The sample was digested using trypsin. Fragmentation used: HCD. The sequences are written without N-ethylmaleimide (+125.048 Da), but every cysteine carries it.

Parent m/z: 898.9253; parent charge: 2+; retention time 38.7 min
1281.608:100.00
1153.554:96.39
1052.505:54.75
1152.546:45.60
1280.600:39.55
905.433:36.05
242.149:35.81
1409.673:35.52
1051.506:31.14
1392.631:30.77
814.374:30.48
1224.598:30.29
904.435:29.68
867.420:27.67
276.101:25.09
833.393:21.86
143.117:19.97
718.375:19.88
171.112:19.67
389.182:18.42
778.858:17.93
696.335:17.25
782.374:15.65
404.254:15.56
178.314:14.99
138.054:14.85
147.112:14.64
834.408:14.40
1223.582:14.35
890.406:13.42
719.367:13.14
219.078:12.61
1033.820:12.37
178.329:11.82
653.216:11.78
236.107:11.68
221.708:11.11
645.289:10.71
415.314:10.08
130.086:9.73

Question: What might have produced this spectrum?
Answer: AVAM[+15.9949]QGATFADAQDSAVK
Confidence in the match: 0.99

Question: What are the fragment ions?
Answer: {"y1+": 147.112, "y4+": 404.254, "y7+": 718.375, "y8+": 833.393, "y9+": 904.435, "y10+": 1051.506, "y11+": 1152.546, "y12+": 1223.582, "y13+": 1280.600, "b2+": 171.112, "b3+": 242.149, "b4+": 389.182, "y1-NH3+": 130.086, "y14-NH3++": 696.335, "a2+": 143.117, "precursor-NH3++": 890.406}